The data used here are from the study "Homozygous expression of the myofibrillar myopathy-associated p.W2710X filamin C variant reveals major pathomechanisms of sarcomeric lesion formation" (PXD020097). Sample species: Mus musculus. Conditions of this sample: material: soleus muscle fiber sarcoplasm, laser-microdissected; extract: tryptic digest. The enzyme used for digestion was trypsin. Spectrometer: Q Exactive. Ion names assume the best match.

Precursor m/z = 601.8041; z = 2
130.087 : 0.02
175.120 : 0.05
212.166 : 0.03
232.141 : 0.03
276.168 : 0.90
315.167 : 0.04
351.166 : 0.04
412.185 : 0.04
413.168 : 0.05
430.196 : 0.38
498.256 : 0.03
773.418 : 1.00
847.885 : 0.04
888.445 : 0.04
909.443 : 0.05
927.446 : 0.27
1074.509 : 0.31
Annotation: 175.120 is y1 +R, 276.168 is y2 +T, 773.418 is y7, 888.445 is y8 +D, 1074.509 is y10 +GE, 315.167 is b3 +KGE, 430.196 is b4 +D, 927.446 is b9, 412.185 is b4-H2O, 413.168 is b4-NH3, 909.443 is b9-H2O, 498.256 is internal PLATD
Peptide call: KGEDPLATDTR
Estimated probability: 0.99
Modifications: none
Chemical formula: C49H83N15O20
Mass error: -0.2 ppm
Bond coverage: 5 of 10
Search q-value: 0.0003
Residues whose order the peaks leave open: G2-E3, P5-D9